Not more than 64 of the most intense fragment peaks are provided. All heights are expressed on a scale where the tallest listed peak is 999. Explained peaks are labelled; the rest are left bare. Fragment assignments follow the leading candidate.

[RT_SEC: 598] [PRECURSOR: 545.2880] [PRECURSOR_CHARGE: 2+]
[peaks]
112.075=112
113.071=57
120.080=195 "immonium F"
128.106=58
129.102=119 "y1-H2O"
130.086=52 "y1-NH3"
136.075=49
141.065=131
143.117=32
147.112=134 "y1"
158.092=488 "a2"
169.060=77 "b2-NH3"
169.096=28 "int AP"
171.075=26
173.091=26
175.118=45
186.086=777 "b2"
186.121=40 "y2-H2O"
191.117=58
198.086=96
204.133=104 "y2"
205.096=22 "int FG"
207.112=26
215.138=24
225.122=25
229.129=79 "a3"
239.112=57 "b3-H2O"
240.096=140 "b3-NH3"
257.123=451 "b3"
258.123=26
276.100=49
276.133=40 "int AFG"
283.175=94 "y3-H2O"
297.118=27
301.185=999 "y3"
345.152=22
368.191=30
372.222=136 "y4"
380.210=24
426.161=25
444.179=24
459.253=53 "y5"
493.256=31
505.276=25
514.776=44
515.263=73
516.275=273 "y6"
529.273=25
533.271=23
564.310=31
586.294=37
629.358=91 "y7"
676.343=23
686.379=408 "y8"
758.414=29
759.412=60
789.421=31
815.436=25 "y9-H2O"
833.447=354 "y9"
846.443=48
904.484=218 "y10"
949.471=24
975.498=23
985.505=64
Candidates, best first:
- NAAFGLGSAPGK - near certain
Modified residues: none | Chemical formula: C48H76N14O15 | Calculated monoisotopic mass: 1088.5615 Da | Intensity explained: 77% | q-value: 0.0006 | Source protein: Alkyldihydroxyacetonephosphate synthase (eapA, O96759) | Location: 423-434 | Taxon: Dictyostelium discoideum | Observed mass: 1088.561 Da

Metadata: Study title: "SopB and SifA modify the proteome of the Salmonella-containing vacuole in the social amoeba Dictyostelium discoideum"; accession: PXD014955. Organisms in this study: Dictyostelium discoideum and Salmonella enterica subsp. enterica serovar Typhimurium str. 14028S. Sample conditions: fraction: gel slice 4. Proteins were cut into peptides with trypsin. Run on Q Exactive, fragmented with HCD.